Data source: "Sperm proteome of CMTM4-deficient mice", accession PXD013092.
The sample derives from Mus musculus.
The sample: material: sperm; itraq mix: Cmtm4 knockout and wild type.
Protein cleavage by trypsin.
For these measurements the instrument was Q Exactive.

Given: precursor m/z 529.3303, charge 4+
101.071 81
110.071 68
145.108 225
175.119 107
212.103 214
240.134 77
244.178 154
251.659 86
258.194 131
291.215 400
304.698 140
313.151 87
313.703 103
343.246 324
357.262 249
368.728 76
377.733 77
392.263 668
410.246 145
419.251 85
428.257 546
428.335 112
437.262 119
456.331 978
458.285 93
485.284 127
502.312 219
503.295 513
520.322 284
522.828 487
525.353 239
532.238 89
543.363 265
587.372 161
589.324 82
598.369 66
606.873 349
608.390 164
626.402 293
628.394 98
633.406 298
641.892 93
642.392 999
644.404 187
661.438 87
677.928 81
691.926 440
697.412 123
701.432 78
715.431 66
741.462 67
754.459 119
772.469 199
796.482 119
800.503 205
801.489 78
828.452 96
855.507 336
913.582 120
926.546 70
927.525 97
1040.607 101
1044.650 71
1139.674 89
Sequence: [+144.1021]-VVIMGAGK[+144.1021]PAAVVLQTK[+144.1021]
Confidence in the match: 0.99
PTMs: an iTRAQ 4-plex tag on the N-terminus, an iTRAQ 4-plex tag on K8 and an iTRAQ 4-plex tag on K17; Chemical formula: C88[13C]9H172N23[15N]3O23S; Monoisotopic mass: 2113.3022 Da; Precursor mass error: -4.8 ppm; Matched intensity: 55%; Cleavages seen: 13 of 16; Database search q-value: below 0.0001; Measured neutral mass: 2113.292 Da; Residues whose order the peaks leave open: G5-A6, G7-K8, P9-A10
Assignments:
Q immonium	101.071
cleaved tag	145.108
internal PAA	240.134
b1	244.178
y3-H2O²⁺	251.659
y1	291.215
b2	343.246
y2	392.263
a3	428.335
b3	456.331
internal GAGK[+144.1021]	458.285
y3-H2O	502.312
y3-NH3	503.295
y3	520.322
b8²⁺	522.828
b4	587.372
b10²⁺	606.873
y4	633.406
b11²⁺	642.392
b12²⁺	691.926
b6	715.431
b13²⁺	741.462
b8	1044.650